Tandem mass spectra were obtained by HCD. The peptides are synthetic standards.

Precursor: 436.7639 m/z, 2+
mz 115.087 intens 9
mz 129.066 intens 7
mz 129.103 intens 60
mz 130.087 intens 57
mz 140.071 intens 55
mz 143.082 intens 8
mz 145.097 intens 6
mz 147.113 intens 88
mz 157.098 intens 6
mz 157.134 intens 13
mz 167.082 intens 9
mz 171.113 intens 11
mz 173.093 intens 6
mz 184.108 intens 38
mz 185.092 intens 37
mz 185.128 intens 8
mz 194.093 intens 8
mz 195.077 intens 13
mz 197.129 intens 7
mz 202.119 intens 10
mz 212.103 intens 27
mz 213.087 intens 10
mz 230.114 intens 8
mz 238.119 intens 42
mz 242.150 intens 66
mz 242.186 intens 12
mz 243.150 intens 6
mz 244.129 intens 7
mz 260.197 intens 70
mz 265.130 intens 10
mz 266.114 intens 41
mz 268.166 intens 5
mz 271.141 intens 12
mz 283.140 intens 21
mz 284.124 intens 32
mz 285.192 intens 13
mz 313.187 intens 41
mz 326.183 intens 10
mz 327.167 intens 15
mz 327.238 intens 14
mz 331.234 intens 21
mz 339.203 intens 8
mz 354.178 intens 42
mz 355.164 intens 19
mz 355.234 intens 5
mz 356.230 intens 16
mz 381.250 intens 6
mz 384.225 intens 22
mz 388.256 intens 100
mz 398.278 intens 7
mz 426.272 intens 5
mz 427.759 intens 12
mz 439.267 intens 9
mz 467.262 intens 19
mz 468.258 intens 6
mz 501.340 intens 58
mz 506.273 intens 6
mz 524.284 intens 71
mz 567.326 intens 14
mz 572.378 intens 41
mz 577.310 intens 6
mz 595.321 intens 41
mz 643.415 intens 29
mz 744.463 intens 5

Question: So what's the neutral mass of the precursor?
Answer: Evaluating 2 × (m/z − 1.00728) gives 871.513 Da.

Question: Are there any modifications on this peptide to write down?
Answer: No, nothing to report.

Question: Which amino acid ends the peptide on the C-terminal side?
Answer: Lysine, written K.

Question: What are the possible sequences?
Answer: QTAALGALK
How sure: near certain

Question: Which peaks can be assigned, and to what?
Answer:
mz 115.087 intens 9 AA-CO internal
mz 129.066 intens 7 GA internal
mz 129.103 intens 60 y1-H2O
mz 130.087 intens 57 y1-NH3
mz 140.071 intens 55 unknown
mz 143.082 intens 8 AA internal
mz 145.097 intens 6 TA-CO internal
mz 147.113 intens 88 y1
mz 157.098 intens 6 unknown
mz 157.134 intens 13 AL-CO internal
mz 167.082 intens 9 unknown
mz 171.113 intens 11 LG internal
mz 173.093 intens 6 TA internal
mz 184.108 intens 38 unknown
mz 185.092 intens 37 unknown
mz 185.128 intens 8 AL internal
mz 194.093 intens 8 unknown
mz 195.077 intens 13 unknown
mz 197.129 intens 7 unknown
mz 202.119 intens 10 a2
mz 212.103 intens 27 b2-H2O
mz 213.087 intens 10 b2-NH3
mz 230.114 intens 8 b2
mz 238.119 intens 42 unknown
mz 242.150 intens 66 ALG internal
mz 242.186 intens 12 y2-H2O
mz 243.150 intens 6 unknown
mz 244.129 intens 7 TAA internal
mz 260.197 intens 70 y2
mz 265.130 intens 10 unknown
mz 266.114 intens 41 unknown
mz 268.166 intens 5 unknown
mz 271.141 intens 12 unknown
mz 283.140 intens 21 b3-H2O
mz 284.124 intens 32 b3-NH3
mz 285.192 intens 13 unknown
mz 313.187 intens 41 AALG internal
mz 326.183 intens 10 unknown
mz 327.167 intens 15 unknown
mz 327.238 intens 14 unknown
mz 331.234 intens 21 y3
mz 339.203 intens 8 unknown
mz 354.178 intens 42 b4-H2O
mz 355.164 intens 19 b4-NH3
mz 355.234 intens 5 LGAL internal
mz 356.230 intens 16 unknown
mz 381.250 intens 6 unknown
mz 384.225 intens 22 unknown
mz 388.256 intens 100 y4
mz 398.278 intens 7 unknown
mz 426.272 intens 5 unknown
mz 427.759 intens 12 parent-H2O^2
mz 439.267 intens 9 unknown
mz 467.262 intens 19 b5-H2O
mz 468.258 intens 6 unknown
mz 501.340 intens 58 y5
mz 506.273 intens 6 unknown
mz 524.284 intens 71 b6-H2O
mz 567.326 intens 14 unknown
mz 572.378 intens 41 y6
mz 577.310 intens 6 unknown
mz 595.321 intens 41 b7-H2O
mz 643.415 intens 29 y7
mz 744.463 intens 5 y8

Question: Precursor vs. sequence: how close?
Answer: From the calculated m/z, 436.7636, an error of +0.6 ppm follows.

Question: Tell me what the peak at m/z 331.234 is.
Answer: The annotation at m/z 331.234 is y3, which stands for the last 3 residues (ALK), charge 1+.